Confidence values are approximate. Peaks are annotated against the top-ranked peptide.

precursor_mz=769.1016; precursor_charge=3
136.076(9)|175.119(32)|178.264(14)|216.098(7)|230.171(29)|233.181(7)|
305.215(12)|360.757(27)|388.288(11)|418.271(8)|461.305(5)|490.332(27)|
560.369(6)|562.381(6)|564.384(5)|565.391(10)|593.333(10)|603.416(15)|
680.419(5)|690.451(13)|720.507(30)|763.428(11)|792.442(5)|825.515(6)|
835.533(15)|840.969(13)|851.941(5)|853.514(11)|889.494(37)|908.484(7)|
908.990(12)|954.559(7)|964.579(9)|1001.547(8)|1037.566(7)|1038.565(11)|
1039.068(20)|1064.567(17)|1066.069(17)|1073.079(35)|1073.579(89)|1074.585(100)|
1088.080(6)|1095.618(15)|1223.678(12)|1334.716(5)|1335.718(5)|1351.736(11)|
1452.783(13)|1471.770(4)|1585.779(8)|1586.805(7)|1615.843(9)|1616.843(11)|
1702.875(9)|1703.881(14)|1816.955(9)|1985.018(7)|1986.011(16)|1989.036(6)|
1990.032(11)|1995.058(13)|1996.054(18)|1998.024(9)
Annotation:
ion	m/z
y1	175.119
y3	720.507
y3++	360.757
y4	835.533
y4++	418.271
y5	964.579
y6	1095.618
y7	1223.678
y8	1351.736
y9	1452.783
y10	1615.843
y11	1702.875
y11++	851.941
y12++	908.484
b2	490.332
b3	603.416
b4	690.451
b5	853.514
b6	954.559
b11	1585.779
y8-NH3	1334.716
a5	825.515
precursor-NH3+++	763.428
Y immonium	136.076
tag ion	305.215
y12++ M+1	908.990
y8-NH3 M+1	1335.718
y10 M+1	1616.843
y11 M+1	1703.881
Peptide matches: {"GK[TMTpro]LSYTQQMEDLK[TMTpro]R": "high"}
Mass error: +3.2 ppm | Share of listed intensity explained: 39% | Bond coverage: 11 of 13 | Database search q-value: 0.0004 | From protein: Myosin-6 (Myh6, Q02566) | Location: 1306-1319 | Protein's organism: Mus musculus

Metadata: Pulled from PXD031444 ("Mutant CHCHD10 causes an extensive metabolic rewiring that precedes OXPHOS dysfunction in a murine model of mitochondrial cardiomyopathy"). The sample was taken from Mus musculus. Proteins were digested with trypsin. Tandem mass spectra were obtained on Orbitrap Fusion Lumos by means of HCD fragmentation.